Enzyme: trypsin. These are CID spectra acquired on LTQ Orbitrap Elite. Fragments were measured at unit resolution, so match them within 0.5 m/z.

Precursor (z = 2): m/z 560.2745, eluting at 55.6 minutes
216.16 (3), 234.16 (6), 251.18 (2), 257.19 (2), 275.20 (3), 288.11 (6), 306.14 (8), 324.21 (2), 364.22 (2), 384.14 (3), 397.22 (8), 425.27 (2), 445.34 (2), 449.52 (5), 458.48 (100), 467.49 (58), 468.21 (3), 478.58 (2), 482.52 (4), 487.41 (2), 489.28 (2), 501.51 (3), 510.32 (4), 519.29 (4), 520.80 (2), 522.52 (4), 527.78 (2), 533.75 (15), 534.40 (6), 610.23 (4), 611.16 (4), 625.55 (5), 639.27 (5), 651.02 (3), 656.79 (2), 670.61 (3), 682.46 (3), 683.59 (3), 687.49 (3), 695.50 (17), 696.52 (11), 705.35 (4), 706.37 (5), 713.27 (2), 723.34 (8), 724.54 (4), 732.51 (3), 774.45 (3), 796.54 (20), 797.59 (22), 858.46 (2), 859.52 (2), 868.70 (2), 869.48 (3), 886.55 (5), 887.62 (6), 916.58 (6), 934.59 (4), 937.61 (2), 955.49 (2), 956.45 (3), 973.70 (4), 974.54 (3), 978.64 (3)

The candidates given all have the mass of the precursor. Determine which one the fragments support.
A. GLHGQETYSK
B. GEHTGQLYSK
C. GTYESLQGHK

Selected: B, GEHTGQLYSK.

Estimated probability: 0.99
Fragment annotation: y2-H2O = 216.16; y2 = 234.16; b3-H2O = 306.14; b3 = 324.21; y3 = 397.22; b4 = 425.27; y8-H2O^2+ = 458.48; y8^2+ = 467.49; y4 = 510.32; b6 = 610.23; y6 = 695.50; b7-H2O = 705.35; b7-NH3 = 706.37; b7 = 723.34; y7 = 796.54; a8 = 858.46; b8-NH3 = 869.48; b8 = 886.55; b9-H2O = 955.49; b9-NH3 = 956.45